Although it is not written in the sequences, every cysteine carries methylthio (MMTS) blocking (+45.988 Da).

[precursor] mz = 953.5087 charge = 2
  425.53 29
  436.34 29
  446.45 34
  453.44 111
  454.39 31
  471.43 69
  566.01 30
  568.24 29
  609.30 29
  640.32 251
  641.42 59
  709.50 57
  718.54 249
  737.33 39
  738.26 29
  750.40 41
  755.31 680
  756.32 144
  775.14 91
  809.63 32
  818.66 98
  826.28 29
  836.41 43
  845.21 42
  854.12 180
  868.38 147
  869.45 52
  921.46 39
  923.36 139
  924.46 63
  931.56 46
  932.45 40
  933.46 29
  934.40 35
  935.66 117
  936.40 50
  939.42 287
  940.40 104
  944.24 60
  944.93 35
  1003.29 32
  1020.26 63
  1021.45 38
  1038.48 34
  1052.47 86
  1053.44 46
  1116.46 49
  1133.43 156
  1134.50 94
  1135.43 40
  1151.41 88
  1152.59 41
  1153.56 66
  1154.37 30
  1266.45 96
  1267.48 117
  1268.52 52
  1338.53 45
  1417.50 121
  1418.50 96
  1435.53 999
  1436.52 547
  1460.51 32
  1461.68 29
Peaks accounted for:
* 1435.53 = y14
* 755.31 = y7
* 1436.52 = y14 isotope
* 939.42 = y9
* 640.32 = y6
* 718.54 = y14^2+
* 854.12 = y17^2+ or b9
* 1133.43 = b12-H2O
* 868.38 = y8
* 756.32 = y7 isotope
* 1267.48 = y12
* 940.40 = y9 isotope
* 818.66 = y16^2+
* 1266.45 = b13
* 775.14 = y15^2+
* 1151.41 = b12
* 1052.47 = y10
* 1153.56 = y11
* 641.42 = y6 isotope
* 1268.52 = y12 isotope
* 869.45 = y8 isotope
* 1053.44 = y10 isotope
* 1338.53 = y13
* 836.41 = b9-H2O
* 1152.59 = b12 isotope
* 921.46 = y9-H2O
* 737.33 = y7-H2O
* 1038.48 = b11
* 1460.51 = b15
* 1154.37 = y11 isotope
* 1461.68 = b15 isotope
* 568.24 = b6
Match: AQASLPANTIAIN[+0.9840]GHGEIK
Match probability: 98%
Other candidates: nothing close
PTMs: deamidation on N13
Monoisotopic mass: 1904.9956 Da
Precursor mass error: +3.8 ppm
Share of listed intensity explained: 74%
Bond coverage: 12 of 18
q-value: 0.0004
Stretches of unproven order: A1-A3, G14-H15, G16-K19

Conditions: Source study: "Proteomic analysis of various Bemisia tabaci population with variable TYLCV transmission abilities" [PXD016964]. Sample organism: Bemisia tabaci. Sample details: material: whole adult insects; medium: cotton seedlings. Digestion protease: trypsin. Analysis was carried out on LTQ Orbitrap Velos. Fragment masses are of low resolution, good to about 0.5 m/z.